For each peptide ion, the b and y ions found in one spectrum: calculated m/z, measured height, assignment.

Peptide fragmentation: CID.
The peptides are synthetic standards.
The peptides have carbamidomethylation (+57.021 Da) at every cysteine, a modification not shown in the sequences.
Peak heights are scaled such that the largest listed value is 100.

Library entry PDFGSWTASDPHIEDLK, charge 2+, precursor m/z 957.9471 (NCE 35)
360.155 1 b3
375.224 2 y3
417.177 1 b4
504.266 7 y4
617.350 3 y5
690.288 5 b6
706.346 3 y12²⁺
749.862 1 y13²⁺
754.409 3 y6
778.373 2 y14²⁺
791.336 3 b7
828.352 5 b15²⁺
851.462 100 y7
862.373 4 b8
884.894 6 b16²⁺
909.421 2 y16²⁺
949.405 21 b9
966.489 4 y8
1053.521 16 y9
1064.432 58 b10
1124.558 15 y10
1225.606 20 y11
1298.544 3 b12
1411.685 14 y12
1498.717 2 y13
1540.670 3 b14
1555.739 2 y14
1655.697 10 b15

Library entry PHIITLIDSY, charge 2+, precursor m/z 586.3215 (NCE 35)
182.081 32 y1
235.119 8 b2
269.113 37 y2
338.213 7 b6²⁺
348.203 13 b3
384.140 33 y3
394.755 5 b7²⁺
452.269 16 b8²⁺
461.287 33 b4
495.785 100 b9²⁺
497.224 44 y4
537.795 4 y9²⁺
562.335 20 b5
610.308 13 y5
675.419 70 b6
711.356 27 y6
788.503 100 b7
824.440 4 y7
903.530 46 b8
990.562 56 b9

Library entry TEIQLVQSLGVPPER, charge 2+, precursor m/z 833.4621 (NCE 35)
498.267 100 y4
597.336 4 y5
654.357 7 y6
684.393 2 b6
767.441 2 y7
812.451 2 b7
854.473 3 y8
899.483 1 b8
982.532 4 y9
1012.567 6 b9
1069.589 6 b10
1081.600 2 y10
1168.657 77 b11
1491.805 1 b14

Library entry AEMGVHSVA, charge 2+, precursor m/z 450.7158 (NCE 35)
189.123 1 y2
201.087 39 b2
276.155 2 y3
332.127 8 b3
350.676 27 y7²⁺
356.658 3 b7²⁺
389.149 4 b4
406.192 100 b8²⁺
413.214 16 y4
415.197 5 y8²⁺
488.217 8 b5
512.283 4 y5
569.304 28 y6
625.276 5 b6
700.345 75 y7
712.308 3 b7
811.377 22 b8

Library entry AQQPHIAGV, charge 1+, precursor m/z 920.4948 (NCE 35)
328.162 2 b3
359.229 1 y4
496.288 6 y5
562.273 15 b5
593.341 65 y6
675.357 100 b6
721.399 8 y7
746.394 79 b7
803.416 24 b8
849.458 1 y8

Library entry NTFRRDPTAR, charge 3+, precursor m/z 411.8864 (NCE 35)
175.119 1 y1
338.188 2 b5²⁺
347.204 1 y3
395.701 100 b6²⁺
444.257 56 y4
494.752 1 b8²⁺
530.270 1 b9²⁺
560.305 1 y9²⁺

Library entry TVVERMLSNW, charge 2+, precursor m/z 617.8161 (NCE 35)
201.123 8 b2
205.097 22 y1
293.171 2 b5²⁺
300.192 5 b3
319.140 14 y2
403.703 2 y6²⁺
406.172 39 y3
415.234 3 b7²⁺
429.234 5 b4
458.750 7 b8²⁺
468.224 2 y7²⁺
515.771 20 b9²⁺
517.758 27 y8²⁺
519.256 10 y4
567.292 2 y9²⁺
585.336 13 b5
650.297 6 y5
716.376 10 b6
806.398 9 y6
829.460 100 b7
916.492 43 b8
935.440 10 y7
1030.535 39 b9
1034.509 32 y8

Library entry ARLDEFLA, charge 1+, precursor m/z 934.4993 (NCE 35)
341.230 4 b3
456.257 100 b4
585.299 47 b5
707.361 3 y6
732.367 36 b6
845.452 71 b7
863.462 75 y7

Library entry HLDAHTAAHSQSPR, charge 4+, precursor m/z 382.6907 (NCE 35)
175.119 2 y1
192.096 1 b5³⁺
219.111 4 b4²⁺
251.150 3 b2
272.172 4 y2
287.640 14 b5²⁺
318.830 4 y9³⁺
338.164 4 b6²⁺
347.834 11 b10³⁺
356.180 4 y6²⁺
359.204 14 y3
364.516 7 y10³⁺
366.177 28 b3
373.683 100 b7²⁺
388.195 4 y11³⁺
391.699 2 y7²⁺
409.201 2 b8²⁺
419.530 1 b12³⁺
427.217 5 y8²⁺
437.214 18 b4
451.881 3 b13³⁺
464.232 7 y13³⁺
477.731 25 b9²⁺
487.262 6 y4
574.294 7 y5

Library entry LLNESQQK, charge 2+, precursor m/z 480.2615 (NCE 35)
227.175 26 b2
275.171 2 y2
341.218 5 b3
367.177 8 y6²⁺
403.230 3 y3
423.719 8 y7²⁺
470.261 8 b4
490.262 13 y4
557.293 2 b5
619.305 13 y5
685.352 2 b6
733.348 100 y6
813.410 3 b7
846.432 4 y7

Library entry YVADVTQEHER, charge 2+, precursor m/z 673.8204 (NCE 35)
263.139 19 b2
304.162 8 y2
334.176 6 b3
400.188 8 y6²⁺
441.220 24 y3
449.203 24 b4
449.723 7 y7²⁺
507.236 12 y8²⁺
522.243 1 b9²⁺
542.755 100 y9²⁺
548.271 14 b5
570.263 23 y4
586.765 5 b10²⁺
592.289 12 y10²⁺
649.319 8 b6
698.322 22 y5
777.378 5 b7
799.369 72 y6
898.438 24 y7
906.420 4 b8
1013.465 19 y8
1043.479 7 b9
1084.502 51 y9
1172.522 11 b10

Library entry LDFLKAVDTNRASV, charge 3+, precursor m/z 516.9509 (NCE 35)
205.118 2 y2
229.118 23 b2
324.177 3 y6²⁺
376.187 4 b3
381.691 3 y7²⁺
394.239 3 b7²⁺
432.257 2 y4
451.753 3 b8²⁺
489.271 3 b4
502.277 3 b9²⁺
530.791 11 y10²⁺
546.299 6 y5
559.298 2 b10²⁺
587.333 16 y11²⁺
637.349 2 b11²⁺
647.347 7 y6
660.867 100 y12²⁺
672.867 6 b12²⁺
688.403 2 b6
716.383 27 b13²⁺
718.381 42 y13²⁺
762.374 7 y7
787.471 3 b7
902.498 2 b8

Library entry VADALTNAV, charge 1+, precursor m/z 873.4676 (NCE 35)
286.140 1 b3
357.177 2 b4
404.214 5 y4
470.261 11 b5
517.298 4 y5
571.309 11 b6
588.335 2 y6
685.352 24 b7
703.362 7 y7
756.389 100 b8
774.399 2 y8